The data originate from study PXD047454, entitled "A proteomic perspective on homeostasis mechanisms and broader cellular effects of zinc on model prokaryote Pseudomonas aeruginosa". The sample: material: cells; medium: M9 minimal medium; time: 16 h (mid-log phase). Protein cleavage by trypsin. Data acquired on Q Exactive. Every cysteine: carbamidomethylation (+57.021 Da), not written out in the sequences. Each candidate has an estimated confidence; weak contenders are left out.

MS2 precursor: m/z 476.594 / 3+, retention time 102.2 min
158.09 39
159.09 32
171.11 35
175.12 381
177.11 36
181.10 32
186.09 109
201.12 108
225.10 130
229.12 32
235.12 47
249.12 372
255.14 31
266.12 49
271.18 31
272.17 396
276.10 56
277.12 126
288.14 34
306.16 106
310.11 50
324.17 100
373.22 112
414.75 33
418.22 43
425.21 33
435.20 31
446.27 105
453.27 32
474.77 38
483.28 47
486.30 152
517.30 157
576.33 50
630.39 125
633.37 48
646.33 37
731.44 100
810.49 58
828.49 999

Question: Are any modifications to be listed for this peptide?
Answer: No modifications to list.

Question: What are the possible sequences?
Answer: FEVSHPTLAGTLR, almost certain, 99%

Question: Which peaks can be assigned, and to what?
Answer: 158.09 = y1-17; 175.12 = y1; 201.12 = int(EV-28); 225.10 = int(SH); 229.12 = int(EV); 235.12 = int(HP); 249.12 = a2; 271.18 = y2-17; 277.12 = b2; 306.16 = int(VSH-18); 324.17 = int(VSH); 414.75 = y8^2; 446.27 = y4; 483.28 = y9^2; 517.30 = y5; 576.33 = y11^2; 630.39 = y6; 731.44 = y7; 810.49 = y8-18; 828.49 = y8

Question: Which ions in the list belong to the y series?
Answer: y1, y4, y5, y6, y7, y8, y9 and y11.